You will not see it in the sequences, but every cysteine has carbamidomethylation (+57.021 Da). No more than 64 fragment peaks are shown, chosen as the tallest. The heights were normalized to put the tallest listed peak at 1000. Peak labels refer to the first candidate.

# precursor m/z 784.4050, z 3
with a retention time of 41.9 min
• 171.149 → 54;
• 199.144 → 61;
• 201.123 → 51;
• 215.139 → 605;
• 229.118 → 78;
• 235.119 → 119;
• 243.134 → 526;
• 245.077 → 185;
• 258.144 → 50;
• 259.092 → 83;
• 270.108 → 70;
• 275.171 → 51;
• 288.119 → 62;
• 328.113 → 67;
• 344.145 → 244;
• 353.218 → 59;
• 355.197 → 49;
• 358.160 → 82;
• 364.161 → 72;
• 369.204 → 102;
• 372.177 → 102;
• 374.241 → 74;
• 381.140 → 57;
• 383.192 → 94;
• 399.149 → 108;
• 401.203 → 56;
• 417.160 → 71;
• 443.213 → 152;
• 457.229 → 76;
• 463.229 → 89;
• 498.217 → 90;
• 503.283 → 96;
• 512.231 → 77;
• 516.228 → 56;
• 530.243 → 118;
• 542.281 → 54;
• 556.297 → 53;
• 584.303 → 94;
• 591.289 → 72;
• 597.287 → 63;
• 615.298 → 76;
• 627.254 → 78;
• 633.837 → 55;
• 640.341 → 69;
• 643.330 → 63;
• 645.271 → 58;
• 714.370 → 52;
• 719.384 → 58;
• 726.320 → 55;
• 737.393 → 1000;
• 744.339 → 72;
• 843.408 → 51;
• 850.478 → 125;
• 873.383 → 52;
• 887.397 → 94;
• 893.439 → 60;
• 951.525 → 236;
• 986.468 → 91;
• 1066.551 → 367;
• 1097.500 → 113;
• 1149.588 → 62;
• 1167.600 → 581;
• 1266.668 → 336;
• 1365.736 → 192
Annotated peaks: y2 +QK at 275.17, y3 +V at 374.24, y4 +E at 503.28, y5 +H at 640.34, y6 +P at 737.39, y6^2 at 369.20, y7 +I at 850.48, y8 +T at 951.53, y9 +N(deam) at 1066.55, y10 +T at 1167.60, y10^2 at 584.30, y11 +V at 1266.67, y11^2 at 633.84, y12 +V at 1365.74, b2 +IE at 243.13, b3 +E at 372.18, b5 +SA at 530.24, b6 +I at 643.33, b8 +DE at 887.40, b9 +V at 986.47, y2-17 at 258.14, y6-18 at 719.38, y10-18 at 1149.59, b5-18 at 512.23, a2 at 215.14, int(VV-28) at 171.15, int(VV) at 199.14, int(VT) at 201.12, int(ID) at 229.12, int(PH) at 235.12, int(DE) at 245.08, int(EE) at 259.09, int(ESA-18) at 270.11, int(ESA) at 288.12, int(DEV) at 344.15, int(IDE) at 358.16, int(PHE) at 364.16, int(ESAI) at 401.20, int(EESA) at 417.16, int(DEVV) at 443.21, int(IDEV) at 457.23, int(PHEV) at 463.23, int(PHEVQ) at 591.29
Possible identities:
1) IEESAIDEVVVTN(deam)TIPHEVQK (almost certain)
Mods: deamidation on N13 | Monoisotopic mass: 2350.1904 Da | Intensity explained: 83% | Organism: Homo sapiens | Order not shown by the fragments: I1-E2, S4-A5, D7-E8, Q20-K21

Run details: organism=Homo sapiens. The digest was prepared with trypsin. The peptide ions were fragmented by HCD.